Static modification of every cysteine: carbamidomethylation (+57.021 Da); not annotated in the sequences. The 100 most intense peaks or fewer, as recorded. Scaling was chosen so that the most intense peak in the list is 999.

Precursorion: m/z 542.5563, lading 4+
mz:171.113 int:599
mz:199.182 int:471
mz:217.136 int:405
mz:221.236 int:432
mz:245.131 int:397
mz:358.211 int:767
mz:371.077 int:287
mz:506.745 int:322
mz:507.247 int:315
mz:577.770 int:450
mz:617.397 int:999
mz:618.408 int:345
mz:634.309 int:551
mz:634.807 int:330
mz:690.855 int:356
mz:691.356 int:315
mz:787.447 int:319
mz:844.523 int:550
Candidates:
  AVLITHGHEDHIGGIPFLLK: uncertain
Marked peaks: 617.397 (y5); 358.211 (internal IPF); 171.113 (b2); 844.523 (y8); 690.855 (b13^2); 691.356 (b13^2+i)

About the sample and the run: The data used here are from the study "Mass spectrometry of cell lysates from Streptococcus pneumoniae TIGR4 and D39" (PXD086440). Organisms in this study: Streptococcus pneumoniae TIGR4 and Streptococcus pneumoniae D39. Proteolysis: trypsin. The data come from Q Exactive HF.